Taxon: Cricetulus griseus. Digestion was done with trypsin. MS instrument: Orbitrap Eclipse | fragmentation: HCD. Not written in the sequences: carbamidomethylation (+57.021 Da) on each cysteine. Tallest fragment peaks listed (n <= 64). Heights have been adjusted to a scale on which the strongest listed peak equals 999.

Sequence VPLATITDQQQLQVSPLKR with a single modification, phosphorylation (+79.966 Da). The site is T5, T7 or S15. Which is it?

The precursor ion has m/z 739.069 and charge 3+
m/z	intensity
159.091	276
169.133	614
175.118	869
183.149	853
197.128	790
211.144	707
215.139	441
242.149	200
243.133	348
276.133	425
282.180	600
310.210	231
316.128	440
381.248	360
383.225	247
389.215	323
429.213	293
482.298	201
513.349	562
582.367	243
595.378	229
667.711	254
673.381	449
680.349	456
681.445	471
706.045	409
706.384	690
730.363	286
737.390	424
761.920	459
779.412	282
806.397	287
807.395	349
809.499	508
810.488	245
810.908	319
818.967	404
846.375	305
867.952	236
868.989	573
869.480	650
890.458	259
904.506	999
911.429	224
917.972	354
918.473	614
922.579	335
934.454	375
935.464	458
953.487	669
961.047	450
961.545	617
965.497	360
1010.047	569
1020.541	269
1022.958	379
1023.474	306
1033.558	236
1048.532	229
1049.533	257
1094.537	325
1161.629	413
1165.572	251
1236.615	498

Result: site S15, VPLATITDQQQLQVS(ph)PLKR. Checked against y5 at 680.349, y6 at 779.412 and y8 at 1020.541: S15 fits, no fit for T7. Ion evidence (y5 at 680.349, y6 at 779.412 and y13^2 at 810.908) fits S15, not T5.

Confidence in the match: good, 90%
Peak labels: 169.133: a2 | 175.118: y1 | 183.149: PL-CO internal | 197.128: b2 | 211.144: PL internal | 215.139: TI internal | 242.149: QL internal | 282.180: PLA internal | 310.210: b3 | 381.248: b4 | 383.225: PLAT internal | 482.298: b5 | 513.349: y4 | 582.367: y5-H3PO4 | 595.378: b6 | 680.349: y5 | 681.445: y6-H3PO4 | 706.045: y18^3 | 706.384: y18^3 M+1 | 761.920: y13-H3PO4^2 | 779.412: y6 | 809.499: y7-H3PO4 | 810.908: y13^2 | 868.989: y15-H3PO4^2 | 890.458: y7-NH3 | 904.506: y16-H3PO4^2 | 917.972: y15^2 | 918.473: y15^2 M+1 | 922.579: y8-H3PO4 | 953.487: y16^2 | 961.047: y17-H3PO4^2 | 961.545: y17-H3PO4^2 M+1 | 1010.047: y17^2 | 1020.541: y8